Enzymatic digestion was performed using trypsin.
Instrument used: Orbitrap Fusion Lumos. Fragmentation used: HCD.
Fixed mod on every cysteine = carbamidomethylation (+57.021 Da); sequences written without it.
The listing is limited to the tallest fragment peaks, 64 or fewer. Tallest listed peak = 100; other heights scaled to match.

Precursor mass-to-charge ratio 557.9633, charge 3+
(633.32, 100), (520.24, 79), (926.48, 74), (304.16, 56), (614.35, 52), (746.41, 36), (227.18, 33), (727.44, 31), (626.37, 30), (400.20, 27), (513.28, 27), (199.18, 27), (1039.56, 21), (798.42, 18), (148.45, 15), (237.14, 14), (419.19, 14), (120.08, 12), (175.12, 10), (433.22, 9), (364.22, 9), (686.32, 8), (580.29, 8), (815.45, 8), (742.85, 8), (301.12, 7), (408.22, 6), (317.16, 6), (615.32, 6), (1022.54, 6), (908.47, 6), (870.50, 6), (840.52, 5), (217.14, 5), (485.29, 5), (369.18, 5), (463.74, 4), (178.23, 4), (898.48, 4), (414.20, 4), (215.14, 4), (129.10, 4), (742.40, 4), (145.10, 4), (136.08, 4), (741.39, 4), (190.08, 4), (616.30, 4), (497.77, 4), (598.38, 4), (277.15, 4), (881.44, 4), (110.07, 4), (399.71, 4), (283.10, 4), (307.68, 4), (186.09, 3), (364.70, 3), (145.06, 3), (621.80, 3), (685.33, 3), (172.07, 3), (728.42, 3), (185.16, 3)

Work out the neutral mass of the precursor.
Evaluating 3 × (m/z − 1.00728) gives 1670.868 Da.

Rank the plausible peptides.
VHYILN(deam)GQILTDER [almost certain, 99%]

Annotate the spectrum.
y5 (633.32); y4 (520.24); b8 (926.48); y2 (304.16); y6 (746.41); internal IL (227.18); b5 (626.37); b3 (400.20); b4 (513.28); internal IL-CO (199.18); b9 (1039.56); b7 (798.42); b2 (237.14); y3 (419.19); y1 (175.12); internal N(deam)GQ (301.12); y5(2+) (317.16); y5-H2O (615.32); b9-NH3 (1022.54); b8-H2O (908.47); a4 (485.29); b8(2+) (463.74); a8 (898.48); internal LN(deam)GQ (414.20); internal LT (215.14); immonium Y (136.08); b6 (741.39); y5-NH3 (616.30); a5 (598.38); internal YI (277.15); immonium H (110.07); b7(2+) (399.71); internal GQ (186.09); y6-H2O(2+) (364.70)

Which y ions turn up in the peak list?
y1, y2, y3, y4, y5 and y6.

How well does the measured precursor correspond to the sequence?
Error in ppm: +3.2 (calculated m/z 557.9615).

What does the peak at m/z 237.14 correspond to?
m/z 237.14 = b2; the first 2 residues (VH), charge 1+.